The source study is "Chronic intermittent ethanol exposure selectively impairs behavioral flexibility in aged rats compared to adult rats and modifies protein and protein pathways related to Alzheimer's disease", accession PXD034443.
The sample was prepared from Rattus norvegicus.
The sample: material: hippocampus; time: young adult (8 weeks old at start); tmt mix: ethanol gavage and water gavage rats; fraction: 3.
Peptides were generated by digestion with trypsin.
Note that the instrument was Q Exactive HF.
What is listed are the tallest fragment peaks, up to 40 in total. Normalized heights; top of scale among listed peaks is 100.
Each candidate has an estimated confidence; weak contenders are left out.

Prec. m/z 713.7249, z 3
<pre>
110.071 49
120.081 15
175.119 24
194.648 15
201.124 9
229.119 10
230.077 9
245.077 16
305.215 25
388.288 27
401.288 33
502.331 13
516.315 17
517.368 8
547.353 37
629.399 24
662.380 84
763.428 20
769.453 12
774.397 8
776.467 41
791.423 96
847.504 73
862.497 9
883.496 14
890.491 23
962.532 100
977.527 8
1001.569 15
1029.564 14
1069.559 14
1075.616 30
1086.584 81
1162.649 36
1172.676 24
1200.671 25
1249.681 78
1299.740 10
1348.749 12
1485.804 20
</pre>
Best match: K[+304.2071]NDEVSSLDAFLDLIR (98%)
Modifications: a TMTpro tag on K1
Monoisotopic mass: 2138.1544 Da
Precursor mass error: -0.7 ppm
Bond coverage: 13 of 15
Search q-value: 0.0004
Peak labels: 120.081 is imm. F, 175.119 is y1, 201.124 is int(SL), 229.119 is int(EV), 230.077 is int(ND), 245.077 is int(DE), 305.215 is tag ion, 401.288 is y3, 516.315 is y4, 547.353 is b2, 629.399 is y5, 662.380 is b3, 763.428 is a4, 774.397 is b4-NH3, 776.467 is y6, 791.423 is b4, 847.504 is y7, 862.497 is a5, 890.491 is b5, 962.532 is y8, 977.527 is b6, 1075.616 is y9, 1162.649 is y10, 1249.681 is y11, 1348.749 is y12